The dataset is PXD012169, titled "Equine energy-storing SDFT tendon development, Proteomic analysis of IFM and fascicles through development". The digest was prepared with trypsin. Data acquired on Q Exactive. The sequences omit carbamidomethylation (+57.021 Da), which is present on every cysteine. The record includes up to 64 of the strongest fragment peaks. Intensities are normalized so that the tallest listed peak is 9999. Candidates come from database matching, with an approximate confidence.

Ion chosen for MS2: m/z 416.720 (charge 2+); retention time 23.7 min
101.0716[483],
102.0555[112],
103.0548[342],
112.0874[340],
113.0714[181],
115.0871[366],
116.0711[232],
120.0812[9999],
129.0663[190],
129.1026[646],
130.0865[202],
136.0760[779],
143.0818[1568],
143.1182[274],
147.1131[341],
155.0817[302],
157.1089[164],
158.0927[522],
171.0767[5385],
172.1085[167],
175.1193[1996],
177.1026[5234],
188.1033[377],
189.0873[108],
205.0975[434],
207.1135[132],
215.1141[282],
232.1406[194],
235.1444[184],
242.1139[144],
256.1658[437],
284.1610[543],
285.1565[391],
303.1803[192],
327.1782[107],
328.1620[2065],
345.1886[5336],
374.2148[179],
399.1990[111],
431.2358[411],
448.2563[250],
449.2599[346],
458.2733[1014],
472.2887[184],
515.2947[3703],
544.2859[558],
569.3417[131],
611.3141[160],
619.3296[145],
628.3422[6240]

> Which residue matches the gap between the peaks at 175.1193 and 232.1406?
The residue mass of glycine (G) is 57.0215, which matches the gap of 57.0213.

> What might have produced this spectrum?
GFP(+15.99)GIP(+15.99)GR [highly likely]

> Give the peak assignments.
175.12 is y1 +R | 232.14 is y2 +G | 345.19 is y3 +P(+15.99) | 458.27 is y4 +I | 515.29 is y5 +G | 628.34 is y6 +P(+15.99) | 205.10 is b2 +GF | 157.11 is y1-H2O | 158.09 is y1-NH3 | 215.11 is y2-NH3 | 327.18 is y3-H2O | 328.16 is y3-NH3 | 611.31 is y6-NH3 | 177.10 is a2 | 143.08 is int. P(+15.99)G-CO | 171.08 is int. P(+15.99)G | 284.16 is int. P(+15.99)GI | 112.09 is Imm-R-NH3 | 120.08 is Imm-F

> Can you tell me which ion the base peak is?
The peak at m/z 120.0812 comes from Imm-F, that is, the immonium ion of phenylalanine.